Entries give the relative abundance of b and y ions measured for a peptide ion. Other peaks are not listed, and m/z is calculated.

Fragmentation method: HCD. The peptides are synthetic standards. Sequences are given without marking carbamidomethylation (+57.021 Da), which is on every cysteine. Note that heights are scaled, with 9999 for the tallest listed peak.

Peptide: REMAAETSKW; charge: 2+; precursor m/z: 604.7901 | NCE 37
205.097	1158 y1
286.151	529 b2
333.192	2124 y2
417.191	653 b3
420.224	382 y3
488.229	1846 b4
502.745	281 b9²⁺
521.272	292 y4
559.266	4543 b5
688.308	9999 b6
789.356	4382 b7
876.388	7358 b8
1004.483	3195 b9

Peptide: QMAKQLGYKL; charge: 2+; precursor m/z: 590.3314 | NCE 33
132.102	4951 y1
260.106	2981 b2
260.197	9999 y2
331.143	2734 b3
459.238	1290 b4
480.282	3711 y4
524.784	3877 b9²⁺
593.366	1869 y5
700.381	1669 b6
721.424	2885 y6
849.519	2973 y7
920.556	9506 y8
1051.597	2082 y9

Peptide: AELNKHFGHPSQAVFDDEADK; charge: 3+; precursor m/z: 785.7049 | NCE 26
147.113	2717 y1
201.087	4121 b2
262.140	1814 y2
314.171	862 b3
333.177	2088 y3
428.214	847 b4
462.219	2269 y4
517.762	4899 b9²⁺
556.309	851 b5
577.246	2793 y5
609.804	2195 b11²⁺
661.299	9999 y12²⁺
673.834	1982 b12²⁺
692.273	1703 y6
709.352	4284 b13²⁺
758.339	2047 y14²⁺
758.886	3051 b14²⁺
831.873	2700 y15²⁺
832.421	730 b15²⁺
839.342	4748 y7
840.436	1632 b7
889.934	3305 b16²⁺
897.458	1007 b8
900.403	7480 y16²⁺
938.410	3359 y8
947.448	4170 b17²⁺
964.450	1681 y17²⁺
1009.447	3352 y9
1021.472	2959 y18²⁺
1034.517	9379 b9
1047.487	2106 b19²⁺
1078.014	2546 y19²⁺
1105.001	2350 b20²⁺
1137.506	1629 y10
1224.538	2107 y11
1321.591	4428 y12

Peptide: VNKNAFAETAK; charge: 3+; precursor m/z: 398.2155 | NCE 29
147.113	3750 y1
214.119	821 b2
218.150	1518 y2
260.142	598 y5²⁺
319.198	2617 y3
333.676	479 y6²⁺
448.240	2763 y4
456.257	1338 b4
490.264	2225 y9²⁺
519.277	9999 y5
527.294	1584 b5
547.285	6620 y10²⁺
666.346	2431 y6
674.362	688 b6
737.383	1294 y7
851.426	3772 y8

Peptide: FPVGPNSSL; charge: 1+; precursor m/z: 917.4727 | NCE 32
219.134	279 y2
245.128	3188 b2
306.166	191 y3
344.197	1169 b3
401.218	2208 b4
498.271	518 b5
517.262	7558 y5
574.283	9999 y6
612.314	1636 b6
673.352	1124 y7
699.346	1324 b7
770.404	6762 y8
786.378	699 b8

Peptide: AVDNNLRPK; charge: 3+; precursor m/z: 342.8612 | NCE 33
147.113	2162 y1
171.113	2383 b2
244.166	6581 y2
314.200	403 y5²⁺
371.222	1194 y6²⁺
400.267	6850 y3
428.735	1097 y7²⁺
513.351	6694 y4
627.394	9999 y5
741.437	4179 y6
856.464	4367 y7

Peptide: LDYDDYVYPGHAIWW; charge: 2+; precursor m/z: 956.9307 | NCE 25
205.097	1411 y1
229.118	1155 b2
391.176	4565 y2
392.182	1389 b3
507.209	1348 b4
575.298	123 y4
622.235	1600 b5
705.304	370 b12²⁺
712.357	422 y5
761.846	304 b13²⁺
769.378	771 y6
785.299	1913 b6
854.886	647 b14²⁺
866.431	9999 y7
884.367	2209 b7
1029.494	8276 y8
1047.431	1216 b8
1128.562	1971 y9
1291.626	1033 y10
1338.564	231 b11
1406.653	704 y11
1409.601	953 b12
1521.680	662 y12
1522.685	3178 b13
1684.743	225 y13
1708.764	540 b14

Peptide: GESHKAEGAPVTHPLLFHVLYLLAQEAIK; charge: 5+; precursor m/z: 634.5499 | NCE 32
147.113	1789 y1
187.071	2189 b2
260.197	1214 y2
274.103	169 b3
294.671	96 y5²⁺
305.651	268 b6²⁺
330.190	258 y6²⁺
331.234	1322 y3
370.172	635 b7²⁺
386.732	375 y7²⁺
398.683	317 b8²⁺
411.162	356 b4
434.201	2115 b9²⁺
434.546	740 b13³⁺
443.274	244 y8²⁺
460.277	1598 y4
482.728	752 b10²⁺
504.592	853 b15³⁺
524.805	428 y9²⁺
532.262	790 b11²⁺
539.257	784 b5
542.286	2306 b16³⁺
581.348	137 y10²⁺
582.786	1065 b12²⁺
588.335	2387 y5
591.309	2136 b17³⁺
610.294	485 b6
636.995	9999 b18³⁺
651.315	1869 b13²⁺
659.372	7328 y6
670.018	3750 b19³⁺
699.411	238 y12²⁺
707.713	2798 b20³⁺
756.384	586 b15²⁺
762.067	1960 b21³⁺
768.116	451 y20³⁺
772.456	5888 y7
799.762	814 b22³⁺
812.926	2461 b16²⁺
829.487	191 y14²⁺
837.457	233 b23³⁺
867.396	1109 b9
885.540	3095 y8
886.460	5063 b17²⁺
934.556	905 y16²⁺
954.989	907 b18²⁺
1048.604	3923 y9
1063.517	166 b11
1161.688	2044 y10
1164.564	241 b12
1260.756	283 y11
1397.815	147 y12

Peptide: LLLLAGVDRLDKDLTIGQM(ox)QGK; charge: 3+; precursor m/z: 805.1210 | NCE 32
147.113	140 y1
204.134	411 y2
227.175	9999 b2
332.193	489 y3
340.259	4858 b3
389.200	39 y7²⁺
453.344	449 b4
479.228	555 y4
524.381	183 b5
581.402	56 b6
607.287	200 y5
617.827	157 y11²⁺
664.308	2376 y6
711.919	511 b13²⁺
768.461	212 b14²⁺
777.392	1109 y7
809.933	606 y14²⁺
818.985	68 b15²⁺
867.446	286 y15²⁺
875.527	59 b16²⁺
878.440	1125 y8
916.980	341 y16²⁺
945.491	2624 y17²⁺
951.599	99 b9
981.010	4038 y18²⁺
991.524	686 y9
1037.552	2763 y19²⁺
1064.683	53 b10
1094.094	2243 y20²⁺
1106.551	396 y10
1150.636	232 y21²⁺
1179.710	266 b11
1234.646	311 y11
1307.805	81 b12
1349.673	54 y12
1422.832	47 b13

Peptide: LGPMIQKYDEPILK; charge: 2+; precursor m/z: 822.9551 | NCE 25
147.113	1789 y1
260.197	3620 y2
268.166	628 b3
399.206	2290 b4
470.334	3803 y4
512.290	2844 b5
588.292	690 b10²⁺
599.376	4401 y5
623.856	813 y10²⁺
636.818	1854 b11²⁺
640.349	1093 b6
693.360	2309 b12²⁺
714.403	1114 y6
737.902	9999 y12²⁺
749.902	1555 b13²⁺
766.413	3767 y13²⁺
768.444	1058 b7
877.467	3352 y7
931.507	865 b8
1005.562	2394 y8
1046.534	3672 b9
1133.620	4069 y9
1175.577	3569 b10
1246.704	1649 y10
1385.713	2317 b12
1498.797	2141 b13

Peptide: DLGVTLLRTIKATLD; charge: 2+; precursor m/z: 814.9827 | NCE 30
229.118	3708 b2
247.129	2932 y2
286.140	9999 b3
348.177	510 y3
385.208	2044 b4
419.214	817 y4
486.256	1660 b5
547.309	1653 y5
599.340	676 b6
622.882	569 y11²⁺
641.398	3208 b12²⁺
691.922	3291 b13²⁺
700.927	2049 y13²⁺
757.469	2304 y14²⁺
868.525	889 b8
917.541	679 y8
969.573	718 b9
1030.625	964 y9
1082.657	4199 b10
1143.710	1023 y10
1210.752	2418 b11
1244.757	3186 y11
1281.789	1246 b12
1400.847	848 y13

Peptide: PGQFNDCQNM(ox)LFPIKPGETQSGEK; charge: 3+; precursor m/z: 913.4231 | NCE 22
147.113	845 y1
283.140	3584 b3
420.209	717 y4
430.208	1088 b4
530.767	2115 y10²⁺
544.251	1086 b5
635.836	9999 y12²⁺
649.315	905 y6
659.278	2729 b6
709.370	2568 y13²⁺
896.451	2470 y16²⁺
932.432	9472 y9
960.480	1267 y17²⁺
1040.495	4314 y18²⁺
1060.527	1560 y10
1098.009	1662 y19²⁺
1155.031	2854 y20²⁺
1208.446	1009 b10
1228.565	2776 y21²⁺
1270.664	5273 y12
1296.578	693 b23²⁺
1321.530	2052 b11
1417.732	513 y13
1468.598	2295 b12

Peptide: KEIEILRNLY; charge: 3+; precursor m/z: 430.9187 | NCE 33
182.081	9999 y1
258.145	1557 b2
295.165	800 y2
371.229	3440 b3
441.774	2890 b7²⁺
498.795	6630 b8²⁺
500.271	4187 b4
555.338	1078 b9²⁺
565.309	4016 y4
613.356	1640 b5
678.393	7177 y5
791.477	811 y6
996.584	2176 b8